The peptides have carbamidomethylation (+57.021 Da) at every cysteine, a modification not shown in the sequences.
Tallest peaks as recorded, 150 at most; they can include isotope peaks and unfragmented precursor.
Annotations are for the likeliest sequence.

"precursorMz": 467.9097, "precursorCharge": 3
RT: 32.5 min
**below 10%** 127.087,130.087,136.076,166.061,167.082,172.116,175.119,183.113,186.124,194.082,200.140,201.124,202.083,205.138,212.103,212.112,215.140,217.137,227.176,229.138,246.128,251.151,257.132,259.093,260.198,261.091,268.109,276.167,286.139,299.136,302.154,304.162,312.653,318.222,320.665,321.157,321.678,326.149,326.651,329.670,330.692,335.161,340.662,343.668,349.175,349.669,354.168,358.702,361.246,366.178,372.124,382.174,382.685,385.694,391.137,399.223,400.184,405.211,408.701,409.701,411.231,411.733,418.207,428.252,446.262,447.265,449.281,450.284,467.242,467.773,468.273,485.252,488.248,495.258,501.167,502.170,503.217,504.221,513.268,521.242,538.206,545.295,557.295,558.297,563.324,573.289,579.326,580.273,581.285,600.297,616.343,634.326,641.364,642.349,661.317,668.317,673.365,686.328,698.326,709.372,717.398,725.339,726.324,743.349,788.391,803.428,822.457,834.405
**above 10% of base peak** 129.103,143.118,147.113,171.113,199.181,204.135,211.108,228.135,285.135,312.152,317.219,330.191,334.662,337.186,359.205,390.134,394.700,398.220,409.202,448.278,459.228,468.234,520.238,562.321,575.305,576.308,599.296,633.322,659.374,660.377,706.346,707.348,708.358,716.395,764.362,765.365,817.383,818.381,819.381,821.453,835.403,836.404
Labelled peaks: y1-H2O = 129.103, y1-NH3 = 130.087, y1 = 147.113, y2 = 260.198, b2 = 285.135, b2 13C = 286.139, internal PNS = 299.136, y6-NH3 2+ = 321.678, y6 2+ = 330.191, y6 2+ 13C = 330.692, b6-H2O 2+ = 334.662, b6-H2O 2+ 13C = 335.161, b6 2+ = 343.668, y7 2+ = 358.702, y3 = 361.246, b3 = 398.220, b3 13C = 399.223, internal PNST = 400.184, y4 = 448.278, y4 13C = 449.281, b4 = 485.252, internal PNSTL = 513.268, y5-NH3 = 545.295, y5 = 562.321, y5 13C = 563.324, b5-H2O = 581.285, b5 = 599.296, b5 13C = 600.297, y6-H2O = 641.364, y6-NH3 = 642.349, y6 = 659.374, y6 13C = 660.377, b6-H2O = 668.317, b6 = 686.328, y7 = 716.395, y7 13C = 717.398, b7-H2O = 725.339, b7-NH3 = 726.324, b7 = 743.349, y8 = 803.428
Possible sequences:
#1 FHLSNSGPNSTLK: confident, 99%
PTMs: none; Error: +1.7 ppm; Explained intensity: 28%; Order taken from the database: F1-H2
Probable second peptide in the scan: VAMIDETR, charge 2, m/z 467.74; its peaks: b2 = 171.113, y1 = 175.119, y2 = 276.167, b3 = 302.154, y3 = 405.211, y4 = 520.238, y5 = 633.322, y6 = 764.362, y7 = 835.403

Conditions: The sample was sourced from Cricetulus griseus. Sample details: strain: CHO-K1GS (non-antibody producing); material: cell pellet; medium: CD FortiCHO with 4 mM L-glutamine; treatment: cycloheximide before harvest; dose: 100 µg/ml for 5 min; time: 96 h (exponential phase). Digestion of the proteins employed trypsin. Precursors were fragmented using HCD; instrument: Orbitrap Eclipse.